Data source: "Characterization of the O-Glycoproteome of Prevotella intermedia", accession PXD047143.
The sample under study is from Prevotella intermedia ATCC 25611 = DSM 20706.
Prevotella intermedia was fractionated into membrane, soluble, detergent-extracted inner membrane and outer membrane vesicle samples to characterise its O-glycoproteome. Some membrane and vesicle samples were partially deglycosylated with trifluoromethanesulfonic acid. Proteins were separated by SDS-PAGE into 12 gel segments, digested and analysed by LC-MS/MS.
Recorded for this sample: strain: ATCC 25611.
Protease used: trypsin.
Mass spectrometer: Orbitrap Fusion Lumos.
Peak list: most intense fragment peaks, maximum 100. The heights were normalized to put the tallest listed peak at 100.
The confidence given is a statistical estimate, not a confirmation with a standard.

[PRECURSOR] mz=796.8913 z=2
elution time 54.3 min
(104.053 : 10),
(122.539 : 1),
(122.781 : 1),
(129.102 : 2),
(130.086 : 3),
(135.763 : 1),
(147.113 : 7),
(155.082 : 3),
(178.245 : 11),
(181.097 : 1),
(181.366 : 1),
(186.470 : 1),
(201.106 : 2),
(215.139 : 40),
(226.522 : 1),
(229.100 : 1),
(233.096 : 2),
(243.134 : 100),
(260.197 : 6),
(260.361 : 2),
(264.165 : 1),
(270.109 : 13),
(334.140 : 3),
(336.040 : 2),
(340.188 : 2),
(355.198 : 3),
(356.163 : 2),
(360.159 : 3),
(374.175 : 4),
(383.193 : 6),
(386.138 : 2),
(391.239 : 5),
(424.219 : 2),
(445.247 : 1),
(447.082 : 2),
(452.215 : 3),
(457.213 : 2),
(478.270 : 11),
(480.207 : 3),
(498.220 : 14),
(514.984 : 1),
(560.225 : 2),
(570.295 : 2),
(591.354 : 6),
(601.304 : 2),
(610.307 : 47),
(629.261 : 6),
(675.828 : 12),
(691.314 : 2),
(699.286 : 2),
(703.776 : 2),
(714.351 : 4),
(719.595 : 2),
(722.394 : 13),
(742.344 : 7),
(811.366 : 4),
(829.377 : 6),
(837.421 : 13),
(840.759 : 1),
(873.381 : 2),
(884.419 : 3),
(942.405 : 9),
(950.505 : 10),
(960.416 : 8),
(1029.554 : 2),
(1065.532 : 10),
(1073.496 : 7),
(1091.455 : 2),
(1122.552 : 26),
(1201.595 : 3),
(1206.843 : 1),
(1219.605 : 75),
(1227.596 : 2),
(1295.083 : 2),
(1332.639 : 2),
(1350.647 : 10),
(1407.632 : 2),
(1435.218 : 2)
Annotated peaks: 147.113 y1 +K; 260.197 y2 +I; 391.239 y3 +M; 478.270 y4 +S; 591.354 y5 +L; 722.394 y6 +M; 837.421 y7 +D; 950.505 y8 +L; 1065.532 y9 +D; 1122.552 y10 +G; 1219.605 y11 +P; 610.307 y11^2; 1350.647 y12 +M; 675.828 y12^2; 243.134 b2 +IE; 374.175 b3 +M; 129.102 y1-18; 130.086 y1-17; 1201.595 y11-18; 601.304 y11-18^2; 1332.639 y12-18; 356.163 b3-18; 215.139 a2; 155.082 int. PG; 201.106 int. MP-28; 229.100 int. MP; 270.109 int. PGD; 360.159 int. LDM; 383.193 int. PGDL; 445.247 int. LSMI; 498.220 int. PGDLD; 629.261 int. PGDLDM; 104.053 imm(M)
Peptide: IEMPGDLDMLSMIK - firm, 99%
PTMs: none; Molecular formula: C68H117N15O22S3; Theoretical neutral mass: 1591.7660 Da; Matched intensity: 79%; Cleavages seen: 12 of 13; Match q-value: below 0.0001; Measured neutral mass: 1591.768 Da; Order not shown by the fragments: I1-E2